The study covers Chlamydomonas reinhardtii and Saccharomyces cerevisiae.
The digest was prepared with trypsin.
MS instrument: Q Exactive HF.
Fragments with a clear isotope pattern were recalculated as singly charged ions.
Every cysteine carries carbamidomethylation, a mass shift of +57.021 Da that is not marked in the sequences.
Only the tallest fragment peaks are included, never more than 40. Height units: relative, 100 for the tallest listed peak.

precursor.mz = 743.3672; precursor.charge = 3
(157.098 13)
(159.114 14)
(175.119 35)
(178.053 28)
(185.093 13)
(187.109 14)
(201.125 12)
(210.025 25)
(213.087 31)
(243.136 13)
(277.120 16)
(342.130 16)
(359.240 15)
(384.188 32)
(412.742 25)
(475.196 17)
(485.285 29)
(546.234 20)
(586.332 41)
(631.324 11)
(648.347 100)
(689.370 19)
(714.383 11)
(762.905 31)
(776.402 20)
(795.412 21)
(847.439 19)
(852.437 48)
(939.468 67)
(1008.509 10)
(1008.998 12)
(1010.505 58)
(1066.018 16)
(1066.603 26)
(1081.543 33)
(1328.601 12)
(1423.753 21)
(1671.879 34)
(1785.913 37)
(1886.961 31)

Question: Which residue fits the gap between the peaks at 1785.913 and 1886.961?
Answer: Measured gap 101.048 versus residue mass 101.048: a match to threonine (T).

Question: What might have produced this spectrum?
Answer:
1. PDETNFTIEDIEPRPDALR - 99%

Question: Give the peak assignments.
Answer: y1 = 175.119; a2 = 185.093; b2 = 213.087; b3 = 342.130; y3 = 359.240; y7(2+) = 412.742; y13(2+) = 762.905; y17(2+) = 1008.509; y18(2+) = 1066.018; y9 = 1066.603; y12 = 1423.753; y14 = 1671.879; y15 = 1785.913; y16 = 1886.961